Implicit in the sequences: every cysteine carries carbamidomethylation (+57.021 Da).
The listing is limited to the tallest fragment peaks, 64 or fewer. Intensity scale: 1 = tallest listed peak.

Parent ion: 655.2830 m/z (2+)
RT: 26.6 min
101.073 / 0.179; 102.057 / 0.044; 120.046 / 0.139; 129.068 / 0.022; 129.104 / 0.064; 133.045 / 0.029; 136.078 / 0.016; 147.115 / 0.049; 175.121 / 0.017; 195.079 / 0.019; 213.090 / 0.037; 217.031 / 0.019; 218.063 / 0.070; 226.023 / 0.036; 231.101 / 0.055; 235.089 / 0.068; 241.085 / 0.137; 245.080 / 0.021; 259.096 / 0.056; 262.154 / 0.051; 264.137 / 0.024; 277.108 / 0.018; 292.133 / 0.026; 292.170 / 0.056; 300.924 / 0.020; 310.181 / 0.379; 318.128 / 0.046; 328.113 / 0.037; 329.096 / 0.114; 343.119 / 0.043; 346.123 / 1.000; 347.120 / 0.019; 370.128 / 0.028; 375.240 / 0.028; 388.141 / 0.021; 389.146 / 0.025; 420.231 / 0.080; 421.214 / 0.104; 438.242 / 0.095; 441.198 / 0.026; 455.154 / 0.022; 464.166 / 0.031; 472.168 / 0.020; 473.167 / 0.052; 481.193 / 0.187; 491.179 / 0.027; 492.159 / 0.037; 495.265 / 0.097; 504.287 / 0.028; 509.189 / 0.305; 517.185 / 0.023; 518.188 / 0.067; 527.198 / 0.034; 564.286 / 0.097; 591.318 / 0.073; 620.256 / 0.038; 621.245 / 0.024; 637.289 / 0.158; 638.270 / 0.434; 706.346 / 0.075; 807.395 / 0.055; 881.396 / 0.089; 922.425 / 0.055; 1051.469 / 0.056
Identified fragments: 175.121 = y1 +R; 262.154 = y2 +S; 375.240 = y3 +I; 504.287 = y4 +E; 591.318 = y5 +S; 706.346 = y6 +D; 807.395 = y7 +T; 922.425 = y8 +D; 1051.469 = y9 +E; 259.096 = b2 +EE; 388.141 = b3 +E; 241.085 = b2-H2O; 370.128 = b3-H2O; 102.057 = a1; 231.101 = a2
Proposed sequence: EEEDTDSEISR (0.90)
Matched intensity: 14%
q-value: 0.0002
Protein match: Peptidoglycan-binding protein LysM (BTBSAS_110091, A0A1D2LUV8)
Residues: 12-22

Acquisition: The protease here was trypsin. Spectra were recorded on Q Exactive HF-X using HCD fragmentation.